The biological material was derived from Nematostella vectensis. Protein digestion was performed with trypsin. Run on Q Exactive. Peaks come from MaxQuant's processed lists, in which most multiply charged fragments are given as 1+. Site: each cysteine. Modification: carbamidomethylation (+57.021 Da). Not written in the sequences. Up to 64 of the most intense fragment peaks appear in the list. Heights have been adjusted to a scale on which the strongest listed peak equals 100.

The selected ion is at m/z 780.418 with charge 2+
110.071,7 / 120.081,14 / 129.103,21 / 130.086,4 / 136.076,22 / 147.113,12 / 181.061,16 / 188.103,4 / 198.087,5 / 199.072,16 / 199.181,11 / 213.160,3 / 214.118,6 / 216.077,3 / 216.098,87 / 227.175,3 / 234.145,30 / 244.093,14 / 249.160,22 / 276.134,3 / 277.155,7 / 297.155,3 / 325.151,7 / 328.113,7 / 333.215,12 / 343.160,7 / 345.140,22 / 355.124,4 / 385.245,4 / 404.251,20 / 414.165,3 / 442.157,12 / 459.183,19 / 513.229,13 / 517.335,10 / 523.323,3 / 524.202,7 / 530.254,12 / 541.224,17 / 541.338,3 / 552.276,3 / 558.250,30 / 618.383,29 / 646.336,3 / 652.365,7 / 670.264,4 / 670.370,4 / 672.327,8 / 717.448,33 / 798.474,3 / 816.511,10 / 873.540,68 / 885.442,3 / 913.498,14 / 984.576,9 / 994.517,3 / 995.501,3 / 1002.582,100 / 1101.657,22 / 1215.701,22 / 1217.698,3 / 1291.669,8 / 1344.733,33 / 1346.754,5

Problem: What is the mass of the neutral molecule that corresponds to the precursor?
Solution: Evaluating 2 × (m/z − 1.00728) gives 1558.821 Da.

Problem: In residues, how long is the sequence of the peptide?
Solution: 15 residues.

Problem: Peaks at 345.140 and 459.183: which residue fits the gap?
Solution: Here the gap is 114.043, a match for asparagine (N) with its residue mass of 114.043.

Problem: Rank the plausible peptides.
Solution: SQENVEGVVTLAVSK, very strong

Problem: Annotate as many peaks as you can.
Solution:
y1-H2O 129.103
y1-NH3 130.086
y1 147.113
a2 188.103
b2-H2O 198.087
b2-NH3 199.072
int(NV) 214.118
b2 216.098
y2 234.145
int(EN) 244.093
int(ENV-H2O) 325.151
b3-NH3 328.113
y3 333.215
int(ENV) 343.160
b3 345.140
int(VTLA) 385.245
y4 404.251
b4-NH3 442.157
b4 459.183
y5 517.335
a5 530.254
b5-NH3 541.224
b5 558.250
y6 618.383
b6-NH3 670.264
y7 717.448
y8 816.511
y9 873.540
y10-H2O 984.576
y10 1002.582
y11 1101.657
y12 1215.701
y13 1344.733

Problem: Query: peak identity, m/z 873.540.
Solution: m/z 873.540 represents y9, namely the last 9 residues (GVVTLAVSK), charge 1+.

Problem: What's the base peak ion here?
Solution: The peak at m/z 1002.582 is y10: the last 10 residues (EGVVTLAVSK), charge 1+.

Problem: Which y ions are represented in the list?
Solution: y1, y2, y3, y4, y5, y6, y7, y8, y9, y10, y11, y12 and y13.